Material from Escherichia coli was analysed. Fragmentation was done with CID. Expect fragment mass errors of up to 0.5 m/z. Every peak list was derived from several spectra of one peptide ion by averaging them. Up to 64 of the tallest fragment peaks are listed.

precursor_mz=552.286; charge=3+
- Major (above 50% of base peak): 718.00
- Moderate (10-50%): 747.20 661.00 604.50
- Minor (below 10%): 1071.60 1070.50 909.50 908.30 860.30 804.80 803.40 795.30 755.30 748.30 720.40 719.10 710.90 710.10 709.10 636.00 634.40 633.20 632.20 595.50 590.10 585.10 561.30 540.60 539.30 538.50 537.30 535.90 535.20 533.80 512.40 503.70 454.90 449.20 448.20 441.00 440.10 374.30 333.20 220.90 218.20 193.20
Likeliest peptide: GYNIHPLIDALDDAK [near certain]
Calculated monoisotopic mass: 1653.8362 Da
Explained intensity: 77%
Bonds covered: 6 of 14
Species: Escherichia coli
Labelled peaks: 632.20 [y6] | 747.20 [y7] | 374.30 [y7++] | 860.30 [y8] | 1070.50 [y10] | 535.90 [y10++] | 661.00 [y12++] | 441.00 [y12+++] | 718.00 [y13++] | 220.90 [b2] | 585.10 [b5] | 795.30 [b7] | 908.30 [b8] | 454.90 [b8++] | 512.40 [b9++] | 448.20 [b4 or y4] | 604.50 [y11++ or b11++] | 633.20 [y6 isotope] | 748.30 [y7 isotope] | 1071.60 [y10 isotope]